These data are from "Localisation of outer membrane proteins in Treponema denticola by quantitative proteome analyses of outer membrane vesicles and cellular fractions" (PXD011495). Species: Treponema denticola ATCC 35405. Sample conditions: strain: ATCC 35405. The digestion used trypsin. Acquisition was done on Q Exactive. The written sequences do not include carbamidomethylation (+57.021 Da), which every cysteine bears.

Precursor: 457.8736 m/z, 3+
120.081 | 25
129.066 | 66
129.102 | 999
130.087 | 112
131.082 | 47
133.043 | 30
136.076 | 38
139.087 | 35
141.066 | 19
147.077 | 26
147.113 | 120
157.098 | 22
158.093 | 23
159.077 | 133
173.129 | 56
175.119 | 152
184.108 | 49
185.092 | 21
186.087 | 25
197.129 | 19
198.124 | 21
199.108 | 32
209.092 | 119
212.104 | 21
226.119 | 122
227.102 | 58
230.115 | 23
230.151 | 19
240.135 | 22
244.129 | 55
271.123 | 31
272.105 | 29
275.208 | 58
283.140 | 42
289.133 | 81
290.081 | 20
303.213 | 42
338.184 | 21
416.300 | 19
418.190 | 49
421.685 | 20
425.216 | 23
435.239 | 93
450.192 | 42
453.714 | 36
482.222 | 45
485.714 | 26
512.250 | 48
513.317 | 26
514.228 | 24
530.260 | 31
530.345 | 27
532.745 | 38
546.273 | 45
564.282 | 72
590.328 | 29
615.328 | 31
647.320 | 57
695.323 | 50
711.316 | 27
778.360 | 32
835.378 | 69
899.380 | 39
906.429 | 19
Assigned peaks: 129.102 is y1-H2O, 226.119 is b2-H2O, 147.113 is y1, 130.087 is y1-NH3, 435.239 is y3, 564.282 is y4, 835.378 is y7-CH4SO, 227.102 is b2-NH3, 275.208 is y2, 244.129 is b2, 695.323 is y5, 512.250 is b6-H2O, 482.222 is y9-CH4SO++, 546.273 is y4-H2O, 450.192 is y7++, 899.380 is y7, 453.714 is y8-CH4SO++, 778.360 is y6-CH4SO, 530.260 is b6, 133.043 is imm C(cam), 485.714 is y8++, 186.087 is internal GAG, 514.228 is y9++, 230.115 is internal TGA, 212.104 is internal TGA-H2O, 421.685 is y6++
Best hit: DKTGAGM[+15.9949]MECKK (confidence 0.60) / DKTGAGMM[+15.9949]ECKK (confidence 0.40)
Protein: Elongation factor Ts (tsf, P61339); Protein positions: 13-24; Species: Treponema denticola